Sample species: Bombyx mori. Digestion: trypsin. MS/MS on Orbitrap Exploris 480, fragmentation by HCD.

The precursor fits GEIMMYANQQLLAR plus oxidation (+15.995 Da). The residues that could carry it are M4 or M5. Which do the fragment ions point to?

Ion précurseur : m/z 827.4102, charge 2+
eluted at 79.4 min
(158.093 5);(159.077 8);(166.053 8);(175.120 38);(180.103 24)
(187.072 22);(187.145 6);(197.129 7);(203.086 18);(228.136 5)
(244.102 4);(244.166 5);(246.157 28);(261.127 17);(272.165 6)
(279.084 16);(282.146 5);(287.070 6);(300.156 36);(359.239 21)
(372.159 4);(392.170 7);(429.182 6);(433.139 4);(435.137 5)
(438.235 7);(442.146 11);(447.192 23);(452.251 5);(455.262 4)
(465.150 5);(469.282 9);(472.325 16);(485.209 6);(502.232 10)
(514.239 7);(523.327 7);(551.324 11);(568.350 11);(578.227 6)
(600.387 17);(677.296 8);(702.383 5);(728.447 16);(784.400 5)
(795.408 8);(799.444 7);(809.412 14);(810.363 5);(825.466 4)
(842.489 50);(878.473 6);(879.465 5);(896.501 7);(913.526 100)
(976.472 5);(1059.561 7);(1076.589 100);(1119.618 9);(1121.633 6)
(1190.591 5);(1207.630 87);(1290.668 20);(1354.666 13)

A fit to b4+ at 447.192 and y10+ at 1207.630 is obtained with M4 and not with M5. Modification site M4, peptide GEIM[+15.9949]MYANQQLLAR.

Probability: 0.99
Assigned peaks: [(158.09, "y1-NH3+"), (159.08, "a2+"), (175.12, "y1+"), (187.07, "b2+"), (246.16, "y2+"), (261.13, "internal IM[+15.9949]"), (279.08, "internal M[+15.9949]M"), (282.15, "b3-H2O+"), (300.16, "b3+"), (359.24, "y3+"), (392.17, "internal IM[+15.9949]M"), (429.18, "b4-H2O+"), (442.15, "internal M[+15.9949]MY"), (447.19, "b4+"), (472.33, "y4+"), (514.24, "b5-CH4SO+"), (600.39, "y5+"), (677.30, "b6-CH4SO+"), (728.45, "y6+"), (795.41, "prec-CH4SO++"), (825.47, "y7-NH3+"), (842.49, "y7+"), (896.50, "y8-NH3+"), (913.53, "y8+"), (1059.56, "y9-NH3+"), (1076.59, "y9+"), (1207.63, "y10+"), (1290.67, "y11-CH4SO+"), (1354.67, "y11+")]